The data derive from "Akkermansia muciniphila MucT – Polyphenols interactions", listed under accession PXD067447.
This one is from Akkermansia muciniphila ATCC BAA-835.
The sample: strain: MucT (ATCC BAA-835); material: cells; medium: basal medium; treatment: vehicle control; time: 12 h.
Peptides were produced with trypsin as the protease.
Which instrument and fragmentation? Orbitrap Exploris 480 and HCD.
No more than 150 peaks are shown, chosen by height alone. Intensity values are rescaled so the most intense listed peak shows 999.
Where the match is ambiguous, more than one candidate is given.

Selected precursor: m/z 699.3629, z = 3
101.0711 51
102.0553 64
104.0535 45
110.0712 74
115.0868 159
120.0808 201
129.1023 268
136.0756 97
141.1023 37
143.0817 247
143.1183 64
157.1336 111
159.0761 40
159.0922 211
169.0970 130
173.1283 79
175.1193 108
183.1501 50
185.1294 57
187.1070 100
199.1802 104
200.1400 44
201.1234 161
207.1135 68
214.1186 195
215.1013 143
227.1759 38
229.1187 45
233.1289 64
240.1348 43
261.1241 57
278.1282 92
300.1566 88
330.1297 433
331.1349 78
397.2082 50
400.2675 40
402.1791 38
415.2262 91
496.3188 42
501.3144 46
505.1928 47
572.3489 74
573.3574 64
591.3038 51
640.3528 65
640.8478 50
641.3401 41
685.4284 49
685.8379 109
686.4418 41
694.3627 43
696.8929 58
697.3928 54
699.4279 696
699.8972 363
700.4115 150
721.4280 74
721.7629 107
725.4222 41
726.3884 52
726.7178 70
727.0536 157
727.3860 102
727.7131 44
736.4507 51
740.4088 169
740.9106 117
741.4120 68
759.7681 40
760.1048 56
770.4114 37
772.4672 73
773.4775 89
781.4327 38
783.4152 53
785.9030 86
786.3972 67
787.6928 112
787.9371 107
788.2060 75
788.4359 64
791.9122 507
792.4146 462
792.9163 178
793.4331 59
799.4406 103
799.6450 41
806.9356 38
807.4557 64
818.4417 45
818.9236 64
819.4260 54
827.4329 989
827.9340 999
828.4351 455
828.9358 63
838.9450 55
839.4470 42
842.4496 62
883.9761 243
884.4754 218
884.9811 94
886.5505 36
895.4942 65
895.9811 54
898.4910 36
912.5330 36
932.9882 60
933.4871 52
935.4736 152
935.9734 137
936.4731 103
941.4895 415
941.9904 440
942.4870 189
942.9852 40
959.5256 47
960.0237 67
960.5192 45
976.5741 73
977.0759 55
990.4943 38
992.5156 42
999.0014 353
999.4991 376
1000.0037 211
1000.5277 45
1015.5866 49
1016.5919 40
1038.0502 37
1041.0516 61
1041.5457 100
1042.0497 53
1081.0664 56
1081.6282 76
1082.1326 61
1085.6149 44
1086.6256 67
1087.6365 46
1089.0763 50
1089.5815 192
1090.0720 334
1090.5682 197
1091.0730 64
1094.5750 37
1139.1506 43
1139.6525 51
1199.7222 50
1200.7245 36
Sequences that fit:
* VDDIACSLVSNFMEKLRR	99%
Molecular formula: C89H150N26O28S2 | Precursor error: +5.5 ppm | Bond coverage: 9 of 17 | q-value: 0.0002 | From protein: Formate acetyltransferase (Amuc_1543, B2ULH7) | Location: 575-592 | Precursor neutral mass: 2095.067 Da
Ions assigned: y1 (175.1193); y10^2 (640.3528); y11^2 (696.8929); y12^2 (740.4088); y13^2 (791.9122); y14^2 (827.4329); y15^2 (883.9761); y16^2 (941.4895); y17^2 (999.0014); b2 (215.1013); b3 (330.1297); y14-17^2 (818.9236); y17-17^2 (990.4943); a2 (187.1070); internal DIA (300.1566); immonium E (102.0553); immonium M (104.0535); immonium F (120.0808); b3 13C (331.1349); y11^2 13C (697.3928); y12^2 13C (740.9106); y12^2 13C2 (741.4120); y13^2 13C (792.4146); y13^2 13C2 (792.9163); y14-17^2 13C (819.4260); y14^2 13C (827.9340); y14^2 13C2 (828.4351); y14^2 13C3 (828.9358); y15^2 13C (884.4754); y15^2 13C2 (884.9811); y16^2 13C (941.9904); y16^2 13C2 (942.4870); y16^2 13C3 (942.9852); y17^2 13C (999.4991); y17^2 13C2 (1000.0037)
Likely also present: AAAASGWPYEDLCEKIAELSLATPRK (4+), giving b2 (143.0817); b3 (214.1186); y3 (400.2675); y4 (501.3144); y5 (572.3489); y7 (772.4672)